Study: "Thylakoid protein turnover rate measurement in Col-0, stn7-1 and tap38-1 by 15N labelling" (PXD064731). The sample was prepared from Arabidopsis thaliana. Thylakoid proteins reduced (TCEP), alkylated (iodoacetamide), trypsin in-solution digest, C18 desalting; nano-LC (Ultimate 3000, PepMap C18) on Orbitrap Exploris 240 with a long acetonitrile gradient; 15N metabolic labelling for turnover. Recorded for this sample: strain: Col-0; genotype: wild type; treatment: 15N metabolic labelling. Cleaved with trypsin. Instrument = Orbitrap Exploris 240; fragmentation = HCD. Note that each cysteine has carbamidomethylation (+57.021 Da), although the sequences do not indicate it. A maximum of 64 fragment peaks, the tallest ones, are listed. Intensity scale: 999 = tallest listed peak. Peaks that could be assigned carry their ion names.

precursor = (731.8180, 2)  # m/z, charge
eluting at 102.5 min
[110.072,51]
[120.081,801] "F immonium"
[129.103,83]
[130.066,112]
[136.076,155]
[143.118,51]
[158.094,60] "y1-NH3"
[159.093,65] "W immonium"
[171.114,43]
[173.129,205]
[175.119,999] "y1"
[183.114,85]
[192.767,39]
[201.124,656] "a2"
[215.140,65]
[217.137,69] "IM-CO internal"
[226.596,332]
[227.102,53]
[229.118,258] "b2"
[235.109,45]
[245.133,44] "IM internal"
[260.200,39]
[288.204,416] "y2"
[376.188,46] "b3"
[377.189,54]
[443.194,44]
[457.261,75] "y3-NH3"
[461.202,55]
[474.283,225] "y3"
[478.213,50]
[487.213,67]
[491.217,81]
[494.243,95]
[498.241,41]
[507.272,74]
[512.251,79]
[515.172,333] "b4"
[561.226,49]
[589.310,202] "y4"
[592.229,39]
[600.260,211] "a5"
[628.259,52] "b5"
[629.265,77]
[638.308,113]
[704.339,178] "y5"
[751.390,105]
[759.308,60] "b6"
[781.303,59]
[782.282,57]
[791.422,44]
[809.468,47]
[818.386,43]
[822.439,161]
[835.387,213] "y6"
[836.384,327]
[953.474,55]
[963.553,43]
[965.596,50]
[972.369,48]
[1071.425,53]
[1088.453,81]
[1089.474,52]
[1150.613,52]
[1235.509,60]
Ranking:
#1 DLFDIMDDWLR and an aluminium ion in place of three protons (+23.958 Da), position not fixed by the fragments, high
Protein: Photosystem II D2 protein (psbD, P56761)